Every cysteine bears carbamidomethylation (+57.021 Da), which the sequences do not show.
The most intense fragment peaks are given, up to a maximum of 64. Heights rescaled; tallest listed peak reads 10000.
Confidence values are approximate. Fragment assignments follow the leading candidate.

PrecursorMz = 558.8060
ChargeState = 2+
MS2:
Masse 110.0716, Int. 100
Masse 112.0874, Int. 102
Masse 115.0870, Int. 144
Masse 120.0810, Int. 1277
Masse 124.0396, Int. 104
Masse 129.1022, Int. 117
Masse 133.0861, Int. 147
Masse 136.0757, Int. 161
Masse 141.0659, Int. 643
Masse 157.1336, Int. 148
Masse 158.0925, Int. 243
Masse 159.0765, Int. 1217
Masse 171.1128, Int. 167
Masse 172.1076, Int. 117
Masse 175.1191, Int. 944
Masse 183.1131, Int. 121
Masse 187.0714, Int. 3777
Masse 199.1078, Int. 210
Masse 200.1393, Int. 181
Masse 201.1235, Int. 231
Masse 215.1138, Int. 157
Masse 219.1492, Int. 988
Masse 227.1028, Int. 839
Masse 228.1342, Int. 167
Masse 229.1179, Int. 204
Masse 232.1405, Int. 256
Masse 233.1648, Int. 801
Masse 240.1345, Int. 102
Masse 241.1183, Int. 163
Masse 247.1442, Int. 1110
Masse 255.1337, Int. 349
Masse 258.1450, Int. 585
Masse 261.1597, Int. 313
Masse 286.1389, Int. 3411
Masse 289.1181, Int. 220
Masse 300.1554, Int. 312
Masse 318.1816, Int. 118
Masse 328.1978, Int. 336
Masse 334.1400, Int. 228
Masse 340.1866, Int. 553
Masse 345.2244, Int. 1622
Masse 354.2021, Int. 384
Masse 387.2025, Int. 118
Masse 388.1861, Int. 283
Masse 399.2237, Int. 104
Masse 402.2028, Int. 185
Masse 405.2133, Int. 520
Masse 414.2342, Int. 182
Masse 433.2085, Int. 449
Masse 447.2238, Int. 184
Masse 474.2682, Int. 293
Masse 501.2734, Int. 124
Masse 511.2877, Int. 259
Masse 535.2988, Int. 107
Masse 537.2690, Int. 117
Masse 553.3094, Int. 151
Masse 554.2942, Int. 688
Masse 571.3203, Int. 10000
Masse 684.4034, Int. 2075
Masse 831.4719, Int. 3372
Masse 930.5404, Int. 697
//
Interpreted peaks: y1 +R = 175.12 | y2 +G = 232.14 | y3 +L = 345.22 | y4 +E = 474.27 | y5 +P = 571.32 | y6 +I = 684.40 | y7 +F = 831.47 | y8 +V = 930.54 | b2 +GE = 187.07 | b3 +V = 286.14 | b4 +F = 433.21 | y1-NH3 = 158.09 | y2-NH3 = 215.11 | y3-NH3 = 328.20 | y5-H2O = 553.31 | y5-NH3 = 554.29 | a2 = 159.08 | a3 = 258.15 | a4 = 405.21 | LG internal = 171.11 | PE-CO internal = 199.11 | EV-CO internal = 201.12 | VF-CO internal = 219.15 | PE internal = 227.10 | EV internal = 229.12 | FI-CO internal = 233.16 | VF internal = 247.14 | FI internal = 261.16 | ELG internal = 300.16 | IPE internal = 340.19 | Imm-R-NH3 = 112.09 | Imm-F = 120.08
Proposed peptide: GEVFIPELGR, 0.99
PTMs: none
Theoretical neutral mass: 1115.5975 Da
Matched intensity: 88%
Bond coverage: 8 of 9
Precursor neutral mass: 1115.597 Da
Order not shown by the fragments: G1-E2

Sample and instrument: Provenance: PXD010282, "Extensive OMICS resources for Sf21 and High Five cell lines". The study's record names Spodoptera frugiperda and Trichoplusia ni. Experimental condition: strain: Sf21; material: cells; extract: tryptic peptides, high pH reversed-phase prefractionated; method: MaxQuant Andromeda peak list, HCD FTMS. The proteins were cleaved with trypsin. These are deconvoluted peaks, so an ion of higher charge, the precursor included, can appear at its 1+ m/z.